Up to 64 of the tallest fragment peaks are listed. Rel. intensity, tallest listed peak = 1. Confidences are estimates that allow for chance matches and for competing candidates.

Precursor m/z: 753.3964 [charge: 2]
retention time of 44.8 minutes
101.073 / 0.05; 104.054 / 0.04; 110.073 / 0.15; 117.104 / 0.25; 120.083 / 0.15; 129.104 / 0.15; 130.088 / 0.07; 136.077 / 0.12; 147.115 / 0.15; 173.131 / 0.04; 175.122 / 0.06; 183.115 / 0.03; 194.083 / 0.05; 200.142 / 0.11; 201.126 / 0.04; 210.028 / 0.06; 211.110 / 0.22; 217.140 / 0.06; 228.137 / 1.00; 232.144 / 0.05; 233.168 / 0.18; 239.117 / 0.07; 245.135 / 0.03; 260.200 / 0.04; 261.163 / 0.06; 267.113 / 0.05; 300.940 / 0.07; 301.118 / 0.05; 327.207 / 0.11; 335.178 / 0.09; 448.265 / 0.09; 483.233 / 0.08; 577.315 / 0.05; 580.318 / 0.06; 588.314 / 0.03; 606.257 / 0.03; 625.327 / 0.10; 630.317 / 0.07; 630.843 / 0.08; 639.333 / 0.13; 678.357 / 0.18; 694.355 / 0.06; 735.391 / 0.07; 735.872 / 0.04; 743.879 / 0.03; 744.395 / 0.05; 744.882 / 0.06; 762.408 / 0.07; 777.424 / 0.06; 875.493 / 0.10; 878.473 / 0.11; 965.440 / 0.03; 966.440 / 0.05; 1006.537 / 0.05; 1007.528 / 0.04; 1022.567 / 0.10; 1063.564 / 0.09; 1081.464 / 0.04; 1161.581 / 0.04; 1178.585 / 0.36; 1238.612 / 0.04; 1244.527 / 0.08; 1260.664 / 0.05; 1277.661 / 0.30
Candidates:
1. MLTHFLAQSDTIK as its M+1 isotope: 55%
Observed mass: 1504.778 Da (M+1 peak)
Ions assigned:
- 101.073: Imm-Q
- 104.054: Imm-M
- 110.073: Imm-H
- 120.083: Imm-F
- 129.104: y1-18
- 130.088: y1-17
- 147.115: y1
- 217.140: a2
- 245.135: b2
- 260.200: y2
- 580.318: y10^2
- 630.317: b5
- 630.843: y11^2
- 744.395: p-17^2
- 762.408: y7
- 875.493: y8
- 1022.567: y9
- 1260.664: y11

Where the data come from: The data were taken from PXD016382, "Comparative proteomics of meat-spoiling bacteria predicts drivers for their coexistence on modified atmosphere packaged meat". Conditions of this sample: material: bacterial cells; medium: meat simulation medium; time: exponential growth phase. Digestion: trypsin. The instrument in this experiment was Q Exactive HF-X; ions were fragmented by HCD.